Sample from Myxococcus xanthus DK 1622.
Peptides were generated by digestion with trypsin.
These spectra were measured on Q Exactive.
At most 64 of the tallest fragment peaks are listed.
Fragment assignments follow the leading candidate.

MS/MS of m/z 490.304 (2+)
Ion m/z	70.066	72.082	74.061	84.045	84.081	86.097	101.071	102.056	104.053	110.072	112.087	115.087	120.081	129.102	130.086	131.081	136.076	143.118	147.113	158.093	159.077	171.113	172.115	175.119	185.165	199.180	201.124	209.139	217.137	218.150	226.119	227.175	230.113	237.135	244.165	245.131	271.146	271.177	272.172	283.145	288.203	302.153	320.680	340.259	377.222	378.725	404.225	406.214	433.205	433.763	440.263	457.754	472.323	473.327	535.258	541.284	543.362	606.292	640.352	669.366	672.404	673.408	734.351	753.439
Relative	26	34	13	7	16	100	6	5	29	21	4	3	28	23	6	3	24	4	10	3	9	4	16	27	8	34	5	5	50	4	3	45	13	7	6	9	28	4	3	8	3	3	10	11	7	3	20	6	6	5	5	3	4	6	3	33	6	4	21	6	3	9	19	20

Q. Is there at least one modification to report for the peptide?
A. Negative.

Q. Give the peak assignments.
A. {"y1": 175.119, "y4": 404.225, "y5": 541.284, "y5^2": 271.146, "y6": 640.352, "y6^2": 320.680, "y7": 753.439, "y7^2": 377.222, "y8^2": 433.763, "b2": 227.175, "b3": 340.259, "y1-NH3": 158.093, "a2": 199.180, "GT-CO internal": 131.081, "GT internal": 159.077, "VH-CO internal": 209.139, "GTA internal": 230.113, "VH internal": 237.135, "imm(V)": 72.082, "imm(T)": 74.061, "imm(L/I)": 86.097, "imm(H)": 110.072, "imm(R-NH3)": 112.087}

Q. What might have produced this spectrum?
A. LLLVHGTAR, probability 90%

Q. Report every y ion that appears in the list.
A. y1, y4, y5, y6, y7 and y8.

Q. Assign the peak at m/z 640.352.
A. The peak at m/z 640.352 is the ion y6, which here means the last 6 residues (VHGTAR), charge 1+.

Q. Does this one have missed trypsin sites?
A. No missed cleavages.